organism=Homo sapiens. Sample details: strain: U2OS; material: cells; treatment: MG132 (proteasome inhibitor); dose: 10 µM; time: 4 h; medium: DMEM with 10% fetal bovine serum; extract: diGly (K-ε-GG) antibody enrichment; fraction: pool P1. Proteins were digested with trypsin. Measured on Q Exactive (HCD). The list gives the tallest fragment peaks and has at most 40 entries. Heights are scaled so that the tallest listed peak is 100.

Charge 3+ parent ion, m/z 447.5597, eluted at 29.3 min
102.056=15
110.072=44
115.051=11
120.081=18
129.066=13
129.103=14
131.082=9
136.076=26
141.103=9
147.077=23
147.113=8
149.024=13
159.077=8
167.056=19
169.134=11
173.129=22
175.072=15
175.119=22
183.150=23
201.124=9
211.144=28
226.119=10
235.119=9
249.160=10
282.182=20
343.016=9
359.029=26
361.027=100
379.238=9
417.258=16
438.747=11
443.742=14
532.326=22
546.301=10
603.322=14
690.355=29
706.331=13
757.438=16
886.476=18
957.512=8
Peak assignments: 175.119 y1 +R, 417.258 y2 +K[GG], 546.301 y3 +E, 706.331 y4 +C[Carbamidomethyl], 159.077 b2 +GT, 131.082 a2, 102.056 imm E, 136.076 imm Y
First choice: GTTVYLC[Carbamidomethyl]EK[GG]R - 90%
Chemical formula: C56H93N17O19S
Calculated monoisotopic mass: 1339.6554 Da
Share of listed intensity explained: 16%
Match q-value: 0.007
Protein: Exosome complex exonuclease RRP44 (DIS3, Q9Y2L1)
Protein positions: 527-536
Measured neutral mass: 1339.657 Da